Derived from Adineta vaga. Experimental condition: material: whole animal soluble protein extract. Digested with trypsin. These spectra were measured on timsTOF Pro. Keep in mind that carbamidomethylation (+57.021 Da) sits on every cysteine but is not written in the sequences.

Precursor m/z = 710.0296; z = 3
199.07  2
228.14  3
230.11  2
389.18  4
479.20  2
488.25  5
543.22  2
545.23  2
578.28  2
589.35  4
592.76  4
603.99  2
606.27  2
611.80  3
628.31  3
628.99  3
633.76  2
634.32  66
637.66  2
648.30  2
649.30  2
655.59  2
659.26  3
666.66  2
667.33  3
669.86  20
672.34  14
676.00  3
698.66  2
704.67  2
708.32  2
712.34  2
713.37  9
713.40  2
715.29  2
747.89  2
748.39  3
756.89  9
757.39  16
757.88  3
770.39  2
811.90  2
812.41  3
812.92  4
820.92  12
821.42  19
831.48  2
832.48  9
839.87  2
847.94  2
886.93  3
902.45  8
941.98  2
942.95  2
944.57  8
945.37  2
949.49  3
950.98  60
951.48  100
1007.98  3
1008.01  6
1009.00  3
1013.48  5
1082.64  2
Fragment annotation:
y5: 589.35
y7: 831.48
y8: 944.57
y11 2+: 669.86
y12 2+: 713.37
y13 2+: 756.89
y14 2+: 820.92
y15 2+: 902.45
y16 2+: 950.98
y16 3+: 634.32
y17 2+: 1008.01
y17 3+: 672.34
b2: 228.14
b4: 488.25
b10 2+: 592.76
b11 2+: 649.30
y13-H2O 2+: 747.89
y13-NH3 2+: 748.39
y14-NH3 2+: 812.41
y16-H2O 2+: 941.98
internal PYQ: 389.18
y13 2+ 13C: 757.39
y14 2+ 13C: 821.42
y16 2+ 13C: 951.48
First choice: INPYQSSPCHIELILSEK
Assignment confidence: about even, 50%
Next best: INPYQSSPCHIEIILSEK (about even, 50%)
Observed mass: 2127.067 Da